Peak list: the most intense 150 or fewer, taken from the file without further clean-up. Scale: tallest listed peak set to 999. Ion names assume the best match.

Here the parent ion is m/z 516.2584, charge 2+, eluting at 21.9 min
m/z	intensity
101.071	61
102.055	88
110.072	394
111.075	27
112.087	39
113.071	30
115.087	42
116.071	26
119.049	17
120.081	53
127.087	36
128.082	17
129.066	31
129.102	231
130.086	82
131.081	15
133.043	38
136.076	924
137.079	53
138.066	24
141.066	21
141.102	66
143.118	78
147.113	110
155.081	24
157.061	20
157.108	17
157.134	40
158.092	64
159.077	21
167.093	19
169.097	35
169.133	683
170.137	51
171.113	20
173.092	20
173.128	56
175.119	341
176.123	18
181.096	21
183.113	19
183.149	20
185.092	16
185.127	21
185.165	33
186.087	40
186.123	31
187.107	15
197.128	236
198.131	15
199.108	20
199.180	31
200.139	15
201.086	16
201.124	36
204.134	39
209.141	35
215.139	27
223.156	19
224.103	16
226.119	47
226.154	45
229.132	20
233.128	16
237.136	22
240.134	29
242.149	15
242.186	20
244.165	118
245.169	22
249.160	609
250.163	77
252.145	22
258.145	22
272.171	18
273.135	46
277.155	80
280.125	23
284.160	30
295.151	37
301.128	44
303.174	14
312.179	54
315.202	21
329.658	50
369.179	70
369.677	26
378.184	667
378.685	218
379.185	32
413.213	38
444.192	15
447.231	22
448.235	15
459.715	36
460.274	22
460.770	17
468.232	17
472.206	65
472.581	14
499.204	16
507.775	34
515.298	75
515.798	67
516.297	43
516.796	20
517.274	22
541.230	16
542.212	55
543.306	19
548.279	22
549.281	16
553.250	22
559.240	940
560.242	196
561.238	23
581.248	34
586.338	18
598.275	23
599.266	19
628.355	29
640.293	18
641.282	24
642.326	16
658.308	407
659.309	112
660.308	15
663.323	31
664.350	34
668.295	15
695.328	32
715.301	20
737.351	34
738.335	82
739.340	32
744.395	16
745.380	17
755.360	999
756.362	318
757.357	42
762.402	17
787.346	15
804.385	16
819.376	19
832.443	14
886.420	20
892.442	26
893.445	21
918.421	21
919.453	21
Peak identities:
  175.119 y1
  312.179 y2
  472.206 y3
  559.240 y4
  280.125 y4(2+)
  658.308 y5
  329.658 y5(2+)
  755.360 y6
  378.184 y6(2+)
  918.421 y7
  459.715 y7(2+)
  277.155 b2
  157.108 y1-H2O
  158.092 y1-NH3
  295.151 y2-NH3
  541.230 y4-H2O
  542.212 y4-NH3
  640.293 y5-H2O
  641.282 y5-NH3
  737.351 y6-H2O
  738.335 y6-NH3
  369.179 y6-H2O(2+)
  249.160 a2
  169.097 int VS-H2O
  169.133 int PV-CO
  187.107 int VS
  197.128 int PV
  284.160 int PVS
  444.192 int PVSC(cam)
  581.248 int PVSC(cam)H
  110.072 immonium H
  112.087 immonium R-NH3
  133.043 immonium C(cam)
  136.076 immonium Y
  111.075 immonium H M+1
  137.079 immonium Y M+1
  170.137 int PV-CO M+1
  176.123 y1 M+1
  198.131 int PV M+1
  250.163 a2 M+1
  369.677 y6-H2O(2+) M+1
  378.685 y6(2+) M+1
  379.185 y6(2+) M+2
  560.242 y4 M+1
  659.309 y5 M+1
  660.308 y5 M+2
  739.340 y6-NH3 M+1
  756.362 y6 M+1
Peptide: LYPVSC(cam)HR
Conf.: 0.99
Modified residues: carbamidomethylation on C6
Elemental formula: C45H70N14O12S
Precursor error: +0.4 ppm
Intensity explained: 72%
Backbone bonds with an ion: 7 of 7
Protein match: Lactadherin (Mfge8, P21956)
Neutral mass: 1030.502 Da

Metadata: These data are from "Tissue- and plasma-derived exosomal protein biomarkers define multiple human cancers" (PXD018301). The study's record names Homo sapiens and Mus musculus. The study profiles the proteome of exosomes and exomeres from cancer cell lines, tissue explants, plasma and other bodily fluids to find pan-exosome markers and cancer-specific exosomal protein biomarkers. Sample conditions: strain: 4T1 (breast cancer cell line); material: exosomes from cell culture supernatant; extract: sequential ultracentrifugation, tryptic digest. enzyme=trypsin. Which fragmentation method? HCD.